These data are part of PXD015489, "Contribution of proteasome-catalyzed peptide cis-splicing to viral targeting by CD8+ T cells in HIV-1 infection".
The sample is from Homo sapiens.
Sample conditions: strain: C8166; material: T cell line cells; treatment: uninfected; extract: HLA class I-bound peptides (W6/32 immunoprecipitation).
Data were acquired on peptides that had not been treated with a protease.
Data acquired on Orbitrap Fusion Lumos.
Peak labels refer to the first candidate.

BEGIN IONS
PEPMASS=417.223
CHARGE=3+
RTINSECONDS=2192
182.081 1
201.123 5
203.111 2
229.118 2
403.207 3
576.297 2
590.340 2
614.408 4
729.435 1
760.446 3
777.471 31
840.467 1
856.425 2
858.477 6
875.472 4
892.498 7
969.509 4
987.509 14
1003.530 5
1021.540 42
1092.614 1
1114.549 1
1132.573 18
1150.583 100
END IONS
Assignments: y1+ +Y = 182.081, y6+ = 777.471, y7+ +D = 892.498, y8+ +E = 1021.540, y9+ +E = 1150.583, b2+ +VE = 229.118, y4-NH3+ = 590.340, y6-NH3+ = 760.446, y7-NH3+ = 875.472, y8-H2O+ = 1003.530, y9-H2O+ = 1132.573, a2+ = 201.123
Proposed peptide: VEEDGIRRLY
How sure: very strong
Mods: none | Elemental formula: C54H88N16O18 | Theoretical neutral mass: 1248.6463 Da | Cleavages seen: 5 of 9 | Protein match: Rho guanine nucleotide exchange factor TIAM1 (TIAM1, Q13009) | Order taken from the database: G5-L9